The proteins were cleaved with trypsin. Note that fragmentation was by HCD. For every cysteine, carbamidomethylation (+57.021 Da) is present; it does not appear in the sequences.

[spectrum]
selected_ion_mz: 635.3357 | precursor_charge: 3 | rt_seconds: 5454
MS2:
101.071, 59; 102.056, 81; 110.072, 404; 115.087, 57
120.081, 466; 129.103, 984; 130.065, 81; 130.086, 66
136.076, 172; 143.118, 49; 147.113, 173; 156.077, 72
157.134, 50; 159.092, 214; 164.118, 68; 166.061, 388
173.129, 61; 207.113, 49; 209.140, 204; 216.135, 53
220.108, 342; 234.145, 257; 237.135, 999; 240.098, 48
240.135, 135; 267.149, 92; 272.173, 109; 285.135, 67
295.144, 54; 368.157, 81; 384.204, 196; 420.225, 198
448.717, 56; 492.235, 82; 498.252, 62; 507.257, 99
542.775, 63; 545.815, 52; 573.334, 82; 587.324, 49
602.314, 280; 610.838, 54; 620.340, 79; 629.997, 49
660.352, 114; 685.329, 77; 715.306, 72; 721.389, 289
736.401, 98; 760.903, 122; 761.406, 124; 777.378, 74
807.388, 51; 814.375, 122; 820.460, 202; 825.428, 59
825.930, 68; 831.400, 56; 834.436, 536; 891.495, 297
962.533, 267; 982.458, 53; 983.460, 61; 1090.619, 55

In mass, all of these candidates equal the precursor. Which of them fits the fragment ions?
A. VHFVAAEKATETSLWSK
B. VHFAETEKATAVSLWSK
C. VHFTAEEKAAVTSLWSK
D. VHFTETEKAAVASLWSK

C

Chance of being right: 99%
Ion assignments:
* 102.056 = E immonium
* 110.072 = H immonium
* 120.081 = F immonium
* 129.103 = y1-18
* 130.086 = y1-17
* 147.113 = y1
* 159.092 = W immonium
* 209.140 = a2
* 216.135 = y2-18
* 234.145 = y2
* 237.135 = b2
* 285.135 = int. HF
* 384.204 = b3
* 420.225 = y3
* 498.252 = b9-18^2
* 507.257 = b9^2
* 542.775 = b10^2
* 545.815 = y10^2
* 602.314 = y16^3
* 620.340 = y5
* 685.329 = b6
* 721.389 = y6
* 760.903 = y14^2
* 761.406 = y14^2 13C
* 814.375 = b7
* 820.460 = y7
* 825.428 = y15-18^2
* 825.930 = y15-17^2
* 834.436 = y15^2
* 891.495 = y8
* 962.533 = y9
* 1090.619 = y10